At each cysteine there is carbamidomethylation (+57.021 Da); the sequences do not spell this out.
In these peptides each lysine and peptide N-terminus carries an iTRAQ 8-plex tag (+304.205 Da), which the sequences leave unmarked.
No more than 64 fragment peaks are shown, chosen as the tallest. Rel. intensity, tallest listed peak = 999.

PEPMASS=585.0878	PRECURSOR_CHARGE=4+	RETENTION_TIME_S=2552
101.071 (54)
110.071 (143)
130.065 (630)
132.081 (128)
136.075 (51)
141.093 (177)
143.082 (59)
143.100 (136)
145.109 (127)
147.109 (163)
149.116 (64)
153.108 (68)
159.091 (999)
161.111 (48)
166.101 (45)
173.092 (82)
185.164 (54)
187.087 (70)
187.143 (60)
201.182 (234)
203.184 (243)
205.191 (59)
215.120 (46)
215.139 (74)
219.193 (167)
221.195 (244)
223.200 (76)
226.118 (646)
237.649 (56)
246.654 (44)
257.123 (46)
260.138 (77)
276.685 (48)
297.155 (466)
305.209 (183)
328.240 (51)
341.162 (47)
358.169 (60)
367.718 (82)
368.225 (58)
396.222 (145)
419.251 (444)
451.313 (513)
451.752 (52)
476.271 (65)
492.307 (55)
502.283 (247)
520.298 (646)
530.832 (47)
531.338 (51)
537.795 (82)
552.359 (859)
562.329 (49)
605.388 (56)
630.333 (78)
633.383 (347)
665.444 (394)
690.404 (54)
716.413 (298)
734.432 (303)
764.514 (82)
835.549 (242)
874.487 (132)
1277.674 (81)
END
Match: NTLTWTAANPQAVITK
Reliability: 99%
Other possibilities: nothing close
Mods: only the fixed ones | Chemical formula: C91[13C]14H173N27[15N]2O30 | Calculated monoisotopic mass: 2336.3314 Da | Mass error: -4.0 ppm | Intensity explained: 66% | Observed mass: 2336.322 Da | Residues whose order the peaks leave open: W5-N9, P10-Q11
Peaks accounted for: 101.071 is imm. Q, 143.082 is internal-AA, 159.091 is imm. W, 173.092 is internal-TA, 187.143 is internal-TL-28, 215.139 is internal-TL, 226.118 is internal-PQ, 257.123 is internal-AAN, 276.685 is y2(2+), 297.155 is internal-PQA, 305.209 is whole tag, 358.169 is internal-TAAN, 396.222 is internal-PQAV, 419.251 is b1, 451.313 is y1, 492.307 is a2, 502.283 is b2-18, 520.298 is b2, 530.832 is y7(2+), 531.338 is y7(2+) M+1, 552.359 is y2, 605.388 is a3, 633.383 is b3, 665.444 is y3, 716.413 is b4-18, 734.432 is b4, 764.514 is y4, 835.549 is y5, 1277.674 is b9

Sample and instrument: The sample was digested using trypsin. MS instrument: Q Exactive.